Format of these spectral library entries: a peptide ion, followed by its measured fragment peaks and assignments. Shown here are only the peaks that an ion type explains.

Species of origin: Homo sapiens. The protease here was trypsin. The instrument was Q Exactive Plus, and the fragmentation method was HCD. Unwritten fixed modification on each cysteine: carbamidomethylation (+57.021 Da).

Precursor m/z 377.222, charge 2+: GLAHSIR
(110.072,50%) = imm. H, (112.088,2%) = imm. R-NH3, (143.118,100%) = a2, (171.113,37%) = b2, (173.129,16%) = int SI-CO, (175.119,29%) = y1, (181.109,3%) = int AH-CO, (201.124,8%) = int SI,
(209.104,19%) = int AH, (225.099,4%) = int HS, (242.148,3%) = b3, (247.646,20%) = y4-H2O²⁺, (256.651,64%) = y4²⁺, (283.164,12%) = y5-H2O²⁺, (288.203,4%) = y2, (292.169,44%) = y5²⁺,
(296.136,2%) = int AHS, (348.711,8%) = y6²⁺, (375.235,54%) = y3, (495.272,3%) = y4-NH3, (512.293,41%) = y4, (583.332,68%) = y5
Est. probability: 99%

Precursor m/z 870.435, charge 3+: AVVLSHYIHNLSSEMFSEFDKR
(110.072,36%) = imm. H, (120.081,24%) = imm. F, (136.076,13%) = imm. Y, (143.118,65%) = a2, (171.113,65%) = b2, (175.119,28%) = y1, (185.164,4%) = int VL-CO, (200.139,4%) = int NL-CO,
(201.123,4%) = int LS, (213.160,7%) = int VL, (225.098,9%) = int SH, (228.133,5%) = int NL, (270.181,61%) = b3, (303.213,100%) = y2, (383.265,5%) = b4, (388.162,9%) = int SHY,
(501.244,5%) = int LSHY, (510.782,24%) = b9²⁺, (530.245,4%) = y8²⁺, (565.307,10%) = y4, (567.806,63%) = b10²⁺, (607.355,10%) = b6, (624.349,20%) = b11²⁺, (658.858,11%) = b12-H2O²⁺,
(667.862,17%) = b12²⁺, (694.358,11%) = y5, (702.372,4%) = b13-H2O²⁺, (766.899,20%) = b14-H2O²⁺, (770.418,18%) = b7, (775.898,13%) = b14²⁺, (780.710,5%) = y19³⁺, (781.382,43%) = y6,
(813.726,14%) = y20³⁺, (841.417,10%) = b15²⁺, (863.898,13%) = y14²⁺, (883.508,20%) = b8, (928.450,42%) = y7, (1001.959,12%) = y16²⁺, (1020.551,5%) = b9, (1059.486,23%) = y8,
(1070.496,11%) = y17²⁺, (1105.505,5%) = y18-NH3²⁺, (1114.013,25%) = y18²⁺, (1170.553,19%) = y19²⁺, (1188.534,12%) = y9, (1220.090,18%) = y20²⁺, (1275.566,22%) = y10, (1362.603,48%) = y11,
(1475.672,10%) = y12, (1589.718,9%) = y13, (1726.764,15%) = y14
Est. probability: 99%

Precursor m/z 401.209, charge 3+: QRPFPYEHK
(101.071,10%) = a1, (102.055,33%) = imm. E, (110.072,100%) = imm. H, (112.087,8%) = imm. R-NH3, (120.081,32%) = imm. F, (129.102,58%) = y1-H2O, (130.086,29%) = y1-NH3, (136.076,12%) = imm. Y,
(147.112,38%) = y1, (266.160,10%) = y2-H2O, (268.141,30%) = b2-NH3, (284.171,26%) = y2, (285.164,10%) = b2, (395.209,7%) = b6²⁺, (501.295,15%) = a4, (512.265,10%) = b4-NH3,
(529.285,35%) = b4, (576.275,12%) = y4, (673.324,11%) = y5
Est. probability: 99%

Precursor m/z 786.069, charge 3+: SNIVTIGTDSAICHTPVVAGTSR
(110.072,5%) = imm. H, (174.087,4%) = a2, (175.119,5%) = y1, (185.055,7%) = b2-NH3, (185.165,5%) = int IV-CO, (187.144,8%) = int TI-CO, (201.123,5%) = int VT, (202.082,100%) = b2,
(213.159,4%) = int IV, (215.139,6%) = int TI, (272.159,2%) = int TIG, (287.171,9%) = a3, (296.196,6%) = int PVV, (315.166,57%) = b3, (399.144,2%) = int CHT, (414.233,5%) = b4,
(420.221,5%) = y4, (491.256,9%) = y5, (497.270,7%) = b5-H2O, (498.260,4%) = b5-NH3, (515.281,5%) = b5, (590.326,5%) = y6, (592.797,4%) = y11²⁺, (610.357,2%) = b6-H2O,
(684.853,4%) = y13²⁺, (719.362,4%) = y14-H2O²⁺, (728.371,12%) = y14²⁺, (836.413,5%) = y16²⁺, (855.906,11%) = y17-H2O²⁺, (864.919,44%) = y17²⁺, (887.493,13%) = y9, (912.450,4%) = y18-H2O²⁺,
(921.463,22%) = y18²⁺, (962.988,7%) = y19-H2O²⁺, (971.985,34%) = y19²⁺, (1012.512,6%) = y20-H2O²⁺, (1021.519,20%) = y20²⁺, (1024.557,16%) = y10, (1184.577,23%) = y11, (1297.667,7%) = y12
Est. probability: 99%